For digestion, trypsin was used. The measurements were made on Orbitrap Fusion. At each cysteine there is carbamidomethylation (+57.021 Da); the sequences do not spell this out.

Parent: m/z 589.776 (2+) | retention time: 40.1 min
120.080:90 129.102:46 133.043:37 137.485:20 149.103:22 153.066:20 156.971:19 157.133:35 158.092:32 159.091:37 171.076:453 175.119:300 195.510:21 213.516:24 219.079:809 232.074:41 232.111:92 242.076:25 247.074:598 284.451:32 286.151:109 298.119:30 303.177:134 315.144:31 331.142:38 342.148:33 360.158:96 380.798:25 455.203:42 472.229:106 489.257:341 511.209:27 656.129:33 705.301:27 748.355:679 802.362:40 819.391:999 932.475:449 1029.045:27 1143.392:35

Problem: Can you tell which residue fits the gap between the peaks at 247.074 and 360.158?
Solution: The distance between the peaks is 113.084, which fits the residue mass of leucine or isoleucine (L/I), 113.084.

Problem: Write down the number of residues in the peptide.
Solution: Residue count: 9.

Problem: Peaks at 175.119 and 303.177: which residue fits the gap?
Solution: The gap comes to 128.058. The residue that fits is glutamine (Q), residue mass 128.059.

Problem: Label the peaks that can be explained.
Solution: 175.119 [y1 +R] | 303.177 [y2 +Q] | 489.257 [y3 +W] | 748.355 [y5 +CV] | 819.391 [y6 +A] | 932.475 [y7 +L] | 247.074 [b2 +DM] | 360.158 [b3 +L] | 158.092 [y1-NH3] | 286.151 [y2-NH3] | 472.229 [y3-NH3] | 802.362 [y6-NH3] | 342.148 [b3-H2O] | 219.079 [a2] | 232.074 [int(AC)] | 315.144 [int(WQ)] | 331.142 [int(ACV)] | 133.043 [immonium C(cam)] | 159.091 [immonium W]

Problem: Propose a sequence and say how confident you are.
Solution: DMLACVWQR, 0.99

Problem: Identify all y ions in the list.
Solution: y1, y2, y3, y5, y6 and y7.

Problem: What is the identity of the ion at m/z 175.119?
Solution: m/z 175.119 is labelled y1, which refers to the last residue (R), charge 1+.

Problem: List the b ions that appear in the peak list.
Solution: b2 and b3.